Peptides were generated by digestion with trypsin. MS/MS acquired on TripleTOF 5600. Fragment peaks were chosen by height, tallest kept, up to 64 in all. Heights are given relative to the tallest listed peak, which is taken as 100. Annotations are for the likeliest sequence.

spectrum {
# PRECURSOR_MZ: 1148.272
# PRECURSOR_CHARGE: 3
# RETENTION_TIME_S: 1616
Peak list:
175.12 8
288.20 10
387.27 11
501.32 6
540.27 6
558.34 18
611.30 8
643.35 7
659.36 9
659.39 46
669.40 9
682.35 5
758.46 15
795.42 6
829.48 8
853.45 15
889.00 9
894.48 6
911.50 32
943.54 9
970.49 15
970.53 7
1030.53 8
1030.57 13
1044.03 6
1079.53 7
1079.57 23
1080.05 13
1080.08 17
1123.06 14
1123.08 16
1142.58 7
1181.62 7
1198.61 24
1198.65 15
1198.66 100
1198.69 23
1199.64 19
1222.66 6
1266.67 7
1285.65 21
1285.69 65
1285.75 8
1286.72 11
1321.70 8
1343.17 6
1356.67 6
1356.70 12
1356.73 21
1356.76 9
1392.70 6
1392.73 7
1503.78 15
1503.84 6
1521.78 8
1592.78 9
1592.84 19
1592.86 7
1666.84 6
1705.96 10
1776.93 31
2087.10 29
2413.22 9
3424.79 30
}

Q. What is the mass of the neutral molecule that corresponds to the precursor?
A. In daltons, 3441.794, from (m/z − 1.00728) × 3.

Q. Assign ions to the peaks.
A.
1198.66 y12
1285.69 y13
659.39 y6
911.50 b9
1776.93 b18
2087.10 b20
1356.73 y14
1592.84 b16
558.34 y5
1503.78 y15
758.46 y7
1030.57 y10
387.27 y3
288.20 y2
943.54 y9
2413.22 b24
669.40 b6
1321.70 b13
1521.78 b15
829.48 y8
175.12 y1
611.30 int PVDVAE
1181.62 y12-NH3
1142.58 precursor-NH3 3+
643.35 y13 2+
1392.73 b14
1266.67 y25 2+
501.32 y4
1666.84 y16
894.48 b9-NH3
1222.66 b12

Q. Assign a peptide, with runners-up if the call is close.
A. LNSLLQGGQPVDVAEAIAYFASPASNAVTGNVIR
Posterior probability: 0.99

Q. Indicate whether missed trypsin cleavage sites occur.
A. It has none.

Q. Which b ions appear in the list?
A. b6, b9, b12, b13, b14, b15, b16, b18, b20 and b24.

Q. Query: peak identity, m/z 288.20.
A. That's y2 at m/z 288.20, in other words the last 2 residues (IR), charge 1+.